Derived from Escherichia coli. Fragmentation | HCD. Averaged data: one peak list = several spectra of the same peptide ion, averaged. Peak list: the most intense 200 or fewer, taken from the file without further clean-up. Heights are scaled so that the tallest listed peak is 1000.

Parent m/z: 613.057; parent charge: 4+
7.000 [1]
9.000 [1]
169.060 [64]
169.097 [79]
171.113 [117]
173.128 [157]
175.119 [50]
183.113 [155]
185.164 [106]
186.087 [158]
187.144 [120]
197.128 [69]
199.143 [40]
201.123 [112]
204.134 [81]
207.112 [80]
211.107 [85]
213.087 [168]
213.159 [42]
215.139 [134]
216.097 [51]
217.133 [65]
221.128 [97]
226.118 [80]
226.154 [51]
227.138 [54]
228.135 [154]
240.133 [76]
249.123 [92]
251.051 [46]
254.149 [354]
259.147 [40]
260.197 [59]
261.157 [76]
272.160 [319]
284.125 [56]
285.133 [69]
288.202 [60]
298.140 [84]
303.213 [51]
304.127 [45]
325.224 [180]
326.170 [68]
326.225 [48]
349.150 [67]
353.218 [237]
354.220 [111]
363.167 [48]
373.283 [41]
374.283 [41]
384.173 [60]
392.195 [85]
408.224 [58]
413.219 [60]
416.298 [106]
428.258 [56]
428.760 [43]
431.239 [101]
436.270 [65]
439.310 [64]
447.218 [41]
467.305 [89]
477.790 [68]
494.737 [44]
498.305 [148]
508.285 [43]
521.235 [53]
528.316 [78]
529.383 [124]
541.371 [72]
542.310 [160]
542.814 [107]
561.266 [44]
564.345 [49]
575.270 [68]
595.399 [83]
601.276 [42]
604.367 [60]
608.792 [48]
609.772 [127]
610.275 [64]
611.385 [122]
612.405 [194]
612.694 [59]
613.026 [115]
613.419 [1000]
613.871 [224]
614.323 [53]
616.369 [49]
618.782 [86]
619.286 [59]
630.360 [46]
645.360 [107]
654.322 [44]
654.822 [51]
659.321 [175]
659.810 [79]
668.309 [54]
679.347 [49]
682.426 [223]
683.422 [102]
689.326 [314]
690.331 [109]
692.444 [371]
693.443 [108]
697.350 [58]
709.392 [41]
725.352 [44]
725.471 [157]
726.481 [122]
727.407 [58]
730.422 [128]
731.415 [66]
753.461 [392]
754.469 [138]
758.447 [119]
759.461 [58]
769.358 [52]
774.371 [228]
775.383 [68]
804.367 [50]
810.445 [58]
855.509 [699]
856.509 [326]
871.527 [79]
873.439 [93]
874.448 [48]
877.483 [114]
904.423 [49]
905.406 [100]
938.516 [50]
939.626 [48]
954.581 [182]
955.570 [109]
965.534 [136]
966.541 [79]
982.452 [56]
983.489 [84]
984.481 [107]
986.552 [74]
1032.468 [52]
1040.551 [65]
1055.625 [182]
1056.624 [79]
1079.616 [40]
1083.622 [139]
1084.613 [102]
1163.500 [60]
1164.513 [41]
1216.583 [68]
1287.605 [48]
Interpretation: LC[Carbamidomethyl]QTHQHPFSVIQVDLDHFK, probability 90%
Mods: carbamidomethylation on C2
Calculated mass: 2448.2008 Da
Bond coverage: 7 of 19
Species: Escherichia coli
Order not fixed by the main ion series: L1-H7, P8-F9, I12-Q13, D15-D17, H18-K20
Matched peaks: 384.173 is b(3)-H2O, 431.239 is y(3), 575.270 is b(9)++, 608.792 is precursor-NH3++++, 609.772 is b(10)-H2O++, 610.275 is b(10)-H2O++ isotope, 618.782 is b(10)++, 619.286 is b(10)++ isotope, 659.321 is b(11)-H2O++, 659.810 is b(11)-NH3++, 668.309 is b(11)++, 774.371 is y(6), 775.383 is y(6) isotope, 873.439 is y(7), 874.448 is y(7) isotope, 905.406 is b(7), 983.489 is y(8)-H2O